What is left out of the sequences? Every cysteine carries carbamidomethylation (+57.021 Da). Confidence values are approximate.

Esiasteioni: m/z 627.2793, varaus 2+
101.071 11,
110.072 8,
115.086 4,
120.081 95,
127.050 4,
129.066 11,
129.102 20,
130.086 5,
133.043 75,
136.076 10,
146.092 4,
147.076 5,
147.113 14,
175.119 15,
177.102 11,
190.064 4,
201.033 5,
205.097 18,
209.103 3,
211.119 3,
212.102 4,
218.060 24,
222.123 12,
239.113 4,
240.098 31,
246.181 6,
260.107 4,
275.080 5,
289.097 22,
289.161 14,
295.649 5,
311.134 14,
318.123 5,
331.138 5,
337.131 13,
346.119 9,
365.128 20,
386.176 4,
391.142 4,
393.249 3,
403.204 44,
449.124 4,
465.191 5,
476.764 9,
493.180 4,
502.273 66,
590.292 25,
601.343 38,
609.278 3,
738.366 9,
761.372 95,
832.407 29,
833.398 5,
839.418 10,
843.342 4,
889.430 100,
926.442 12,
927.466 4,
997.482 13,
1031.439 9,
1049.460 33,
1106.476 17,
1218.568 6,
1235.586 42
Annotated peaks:
* 175.119 = y1 +R
* 289.161 = y2 +N
* 403.204 = y3 +N
* 502.273 = y4 +V
* 601.343 = y5 +V
* 761.372 = y6 +C
* 832.407 = y7 +A
* 889.430 = y8 +G
* 1049.460 = y9 +C
* 1106.476 = y10 +G
* 205.097 = b2 +FG
* 365.128 = b3 +C
* 386.176 = y3-NH3
* 177.102 = a2
* 337.131 = a3
* 101.071 = internal-GA-CO
* 129.066 = internal-GA
* 190.064 = internal-GC-CO
* 218.060 = internal-GC
* 260.107 = internal-CV
* 275.080 = internal-GCG
* 289.097 = internal-CGA
* 346.119 = internal-GCGA
* 449.124 = internal-CGAC
* 120.081 = imm F
* 133.043 = imm C(cam)
Shortlist:
1) FGCGACVVNNR [99%]
Mods: only the fixed ones
Molecular formula: C50H80N18O16S2
Monoisotopic mass: 1252.5441 Da
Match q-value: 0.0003
From protein: Uncharacterized protein (NEMVEDRAFT_v1g231809, A7RHG1)
Location: 240-250
Taxon: Nematostella vectensis
Observed mass: 1252.544 Da
Residues the ladder does not order: none

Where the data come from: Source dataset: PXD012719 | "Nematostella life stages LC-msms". Sample from Nematostella vectensis. Digestion was done with trypsin. These spectra were measured on Q Exactive. Where isotope peaks gave a fragment's charge, it was converted to its singly charged m/z.